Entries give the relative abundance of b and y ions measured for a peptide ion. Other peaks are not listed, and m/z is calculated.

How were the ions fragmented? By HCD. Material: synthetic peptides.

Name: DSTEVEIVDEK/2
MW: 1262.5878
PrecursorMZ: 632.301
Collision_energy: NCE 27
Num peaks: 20
147.113 7 y(1)
203.066 16 b(2)
276.155 23 y(2)
304.114 8 b(3)
391.182 34 y(3)
416.227 4 y(7)++
433.157 24 b(4)
480.748 2 y(8)++
490.251 29 y(4)
531.272 16 y(9)++
532.225 12 b(5)
574.788 1 y(10)++
603.335 32 y(5)
661.268 8 b(6)
732.377 90 y(6)
774.352 6 b(7)
831.446 100 y(7)
873.420 2 b(8)
960.488 49 y(8)
1061.536 23 y(9)

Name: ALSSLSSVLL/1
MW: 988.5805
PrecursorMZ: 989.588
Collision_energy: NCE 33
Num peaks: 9
185.128 43 b(2)
245.186 26 y(2)
272.160 40 b(3)
359.193 100 b(4)
472.277 85 b(5)
559.309 31 b(6)
646.341 48 b(7)
745.409 26 b(8)
858.493 29 b(9)

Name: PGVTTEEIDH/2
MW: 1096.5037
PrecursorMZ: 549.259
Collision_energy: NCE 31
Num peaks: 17
155.081 100 b(2)
156.077 80 y(1)
254.150 57 b(3)
271.104 45 y(2)
355.198 14 b(4)
384.188 16 y(3)
456.245 5 b(5)
513.230 14 y(4)
585.288 5 b(6)
642.273 16 y(5)
714.330 11 b(7)
743.321 43 y(6)
827.415 5 b(8)
844.368 84 y(7)
942.441 16 b(9)
943.437 32 y(8)
1000.458 57 y(9)

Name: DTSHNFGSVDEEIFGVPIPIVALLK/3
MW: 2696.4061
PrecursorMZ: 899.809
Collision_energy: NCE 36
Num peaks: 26
147.113 26 y(1)
217.082 15 b(2)
260.197 20 y(2)
373.281 12 y(3)
377.265 12 y(7)++
441.173 14 b(4)
444.318 31 y(4)
530.720 9 b(10)++
543.386 27 y(5)
555.216 27 b(5)
656.471 6 y(6)
659.763 5 b(12)++
702.284 36 b(6)
753.523 96 y(7)
759.306 24 b(7)
846.338 21 b(8)
866.607 8 y(8)
945.406 25 b(9)
963.660 100 y(9)
1060.433 34 b(10)
1062.729 8 y(10)
1119.750 18 y(11)
1189.476 22 b(11)
1266.818 7 y(12)
1318.518 48 b(12)
1431.602 9 b(13)